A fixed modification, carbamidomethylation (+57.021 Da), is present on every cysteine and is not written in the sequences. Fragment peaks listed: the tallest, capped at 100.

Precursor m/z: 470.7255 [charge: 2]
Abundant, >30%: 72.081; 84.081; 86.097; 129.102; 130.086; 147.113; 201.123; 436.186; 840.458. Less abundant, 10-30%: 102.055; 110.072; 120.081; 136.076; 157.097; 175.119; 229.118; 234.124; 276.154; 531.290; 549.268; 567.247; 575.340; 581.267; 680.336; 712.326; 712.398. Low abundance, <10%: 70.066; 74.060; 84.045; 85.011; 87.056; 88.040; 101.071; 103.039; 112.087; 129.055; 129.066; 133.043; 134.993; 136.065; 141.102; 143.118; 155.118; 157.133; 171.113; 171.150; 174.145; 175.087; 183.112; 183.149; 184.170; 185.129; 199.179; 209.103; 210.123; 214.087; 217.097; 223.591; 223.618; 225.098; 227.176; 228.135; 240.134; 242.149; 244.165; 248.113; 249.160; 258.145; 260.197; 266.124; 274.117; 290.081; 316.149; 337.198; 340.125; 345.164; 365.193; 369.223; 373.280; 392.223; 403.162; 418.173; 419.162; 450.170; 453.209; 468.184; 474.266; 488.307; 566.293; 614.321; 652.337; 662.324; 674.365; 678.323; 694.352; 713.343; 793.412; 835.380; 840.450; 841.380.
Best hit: VEYICEK, 99%
PTMs: only the fixed ones | Formula: C41H65N9O14S | Calculated monoisotopic mass: 939.4372 Da | Precursor error: -0.8 ppm | Bond coverage: 6 of 6 | Observed mass: 939.436 Da
What each peak is:
72.08,V immonium
84.05,E-H2O immonium
84.08,K-NH3 immonium
86.10,L/I immonium
102.06,E immonium
129.10,y1-H2O
130.09,y1-NH3
133.04,C(cam) immonium
136.08,Y immonium
147.11,y1
201.12,a2
229.12,b2
258.15,y2-H2O
276.15,y2
290.08,int(CE)
403.16,int(ICE)
418.17,y3-H2O
419.16,y3-NH3
436.19,y3
549.27,y4
712.33,y5
841.38,y6

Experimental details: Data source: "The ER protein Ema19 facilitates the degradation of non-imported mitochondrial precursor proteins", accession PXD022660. The study's record names Chlamydomonas reinhardtii and Saccharomyces cerevisiae. The sample: material: cell lysate; medium: full medium with 2% glucose; extract: GFP-Trap co-immunoprecipitation, on-bead tryptic digest. The peptides come from proteins digested with trypsin. For these measurements the instrument was Q Exactive HF. The peak lists were processed by MaxQuant, which moves fragments of known charge to their 1+ m/z.